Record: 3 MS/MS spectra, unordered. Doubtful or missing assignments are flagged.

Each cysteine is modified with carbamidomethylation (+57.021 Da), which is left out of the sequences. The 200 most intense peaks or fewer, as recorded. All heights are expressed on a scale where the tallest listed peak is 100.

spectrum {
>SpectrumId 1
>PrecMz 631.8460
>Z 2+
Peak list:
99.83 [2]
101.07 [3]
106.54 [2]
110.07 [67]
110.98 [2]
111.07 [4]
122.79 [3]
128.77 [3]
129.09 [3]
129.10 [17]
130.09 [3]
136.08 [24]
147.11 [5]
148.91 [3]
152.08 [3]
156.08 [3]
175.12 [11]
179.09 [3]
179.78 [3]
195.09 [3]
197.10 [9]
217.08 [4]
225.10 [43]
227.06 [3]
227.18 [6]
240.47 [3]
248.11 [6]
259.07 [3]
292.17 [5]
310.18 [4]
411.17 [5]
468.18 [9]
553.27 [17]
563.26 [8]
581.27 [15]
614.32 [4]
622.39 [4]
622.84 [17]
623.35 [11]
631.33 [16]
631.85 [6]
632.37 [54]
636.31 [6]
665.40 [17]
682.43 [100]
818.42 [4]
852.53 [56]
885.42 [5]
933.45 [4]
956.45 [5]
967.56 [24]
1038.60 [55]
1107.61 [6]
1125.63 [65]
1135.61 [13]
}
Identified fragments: 175.12 y1, 682.43 y6, 852.53 y8, 967.56 y9, 1038.60 y10, 1125.63 y11, 225.10 b2, 411.17 b4, 468.18 b5, 581.27 b6, 665.40 y6-NH3, 1107.61 y11-H2O, 563.26 b6-H2O, 197.10 a2, 553.27 a6, 622.84 precursor-H2O(2+), 631.85 precursor(2+), 110.07 H immonium, 111.07 H immonium+i
Sequence: HSADGIPPTVLR 0.99

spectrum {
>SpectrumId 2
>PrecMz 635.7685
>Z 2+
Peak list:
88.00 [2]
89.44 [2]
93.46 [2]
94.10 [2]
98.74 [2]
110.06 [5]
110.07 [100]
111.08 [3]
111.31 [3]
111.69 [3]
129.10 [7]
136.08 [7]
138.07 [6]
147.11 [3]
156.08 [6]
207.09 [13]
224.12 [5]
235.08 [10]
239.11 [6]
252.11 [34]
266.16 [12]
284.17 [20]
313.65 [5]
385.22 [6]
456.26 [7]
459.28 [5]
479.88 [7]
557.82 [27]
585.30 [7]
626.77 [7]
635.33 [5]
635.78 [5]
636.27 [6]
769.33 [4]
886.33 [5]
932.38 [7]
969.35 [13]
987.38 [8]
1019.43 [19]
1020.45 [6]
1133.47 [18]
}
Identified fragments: 147.11 y1, 1019.43 y8, 252.11 b2, 129.10 y1-H2O, 235.08 b2-NH3, 224.12 a2, 626.77 precursor-H2O(2+), 110.07 H immonium, 111.08 H immonium+i
Sequence: NHMHEEMSQK 0.60

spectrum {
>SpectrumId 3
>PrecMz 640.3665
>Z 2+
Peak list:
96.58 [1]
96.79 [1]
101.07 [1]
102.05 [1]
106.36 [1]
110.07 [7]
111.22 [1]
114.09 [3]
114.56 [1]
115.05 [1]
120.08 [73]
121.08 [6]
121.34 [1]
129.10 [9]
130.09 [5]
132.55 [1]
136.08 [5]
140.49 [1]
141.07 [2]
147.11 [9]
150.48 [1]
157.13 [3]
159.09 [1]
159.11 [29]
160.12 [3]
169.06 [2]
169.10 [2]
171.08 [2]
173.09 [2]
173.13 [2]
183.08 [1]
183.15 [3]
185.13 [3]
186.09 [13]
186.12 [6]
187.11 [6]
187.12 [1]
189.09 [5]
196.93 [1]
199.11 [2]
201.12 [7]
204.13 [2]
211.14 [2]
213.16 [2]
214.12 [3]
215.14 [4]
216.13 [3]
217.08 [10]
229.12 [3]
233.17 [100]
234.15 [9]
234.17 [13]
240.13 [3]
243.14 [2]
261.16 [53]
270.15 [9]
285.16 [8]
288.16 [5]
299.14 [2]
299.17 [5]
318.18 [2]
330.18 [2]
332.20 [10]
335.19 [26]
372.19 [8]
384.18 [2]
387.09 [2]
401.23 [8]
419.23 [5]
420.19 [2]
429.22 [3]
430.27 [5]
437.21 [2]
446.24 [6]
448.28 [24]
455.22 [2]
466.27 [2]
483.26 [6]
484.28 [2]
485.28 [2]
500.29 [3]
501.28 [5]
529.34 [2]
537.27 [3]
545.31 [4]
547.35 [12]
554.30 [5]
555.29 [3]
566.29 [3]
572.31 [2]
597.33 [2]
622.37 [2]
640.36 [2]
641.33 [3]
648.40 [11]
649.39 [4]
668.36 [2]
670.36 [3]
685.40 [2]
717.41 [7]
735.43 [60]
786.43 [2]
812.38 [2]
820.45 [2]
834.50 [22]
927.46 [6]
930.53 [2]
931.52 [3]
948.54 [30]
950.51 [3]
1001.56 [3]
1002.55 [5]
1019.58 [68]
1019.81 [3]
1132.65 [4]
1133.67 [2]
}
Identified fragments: 147.11 y1, 234.15 y2, 335.19 y3, 448.28 y4, 547.35 y5, 648.40 y6, 735.43 y7, 834.50 y8, 948.54 y9, 1019.58 y10, 1132.65 y11, 261.16 b2, 332.20 b3, 446.24 b4, 545.31 b5, 129.10 y1-H2O, 130.09 y1-NH3, 216.13 y2-H2O, 430.27 y4-H2O, 717.41 y7-H2O, 930.53 y9-H2O, 931.52 y9-NH3, 1001.56 y10-H2O, 1002.55 y10-NH3, 501.28 y10-H2O(2+), 429.22 b4-NH3, 233.17 a2, 157.13 int(LA-CO), 159.11 int(VS-CO), 169.10 int(VS-H2O), 171.08 int(ST-H2O), 173.13 int(TV-CO), 185.13 int(LA), 186.09 int(AN), 186.12 int(NV-CO), 187.11 int(VS), 189.09 int(ST), 201.12 int(TV), 213.16 int(VL), 214.12 int(NV), 215.14 int(LT), 270.15 int(VST-H2O), 285.16 int(ANV), 288.16 int(VST), 299.17 int(LAN), 372.19 int(ANVS), 120.08 F immonium, 121.08 F immonium+i, 160.12 int(VS-CO)+i, 234.17 a2+i
Sequence: FLANVSTVLTSK 0.99

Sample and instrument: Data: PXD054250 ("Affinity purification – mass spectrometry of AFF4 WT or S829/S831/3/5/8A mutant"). The sample is from Homo sapiens. Transient transfection, serum withdrawal, 100 nM insulin for 30 min, RIPA lysis, anti-FLAG M2 protein-G immunoprecipitation, SDS/TCEP/CAA elution, SP3 cleanup, trypsin/Lys-C digestion, SDB-RPS stage tips; LC-MS/MS on Orbitrap Fusion Lumos with HCD. Conditions of this sample: strain: HEK293T; material: cells; treatment: insulin; dose: 100 nM; time: 30 min; extract: anti-FLAG immunoprecipitation. The protease here was trypsin. Spectra were acquired on Orbitrap Fusion Lumos. The peak lists were processed by MaxQuant, which moves fragments of known charge to their 1+ m/z.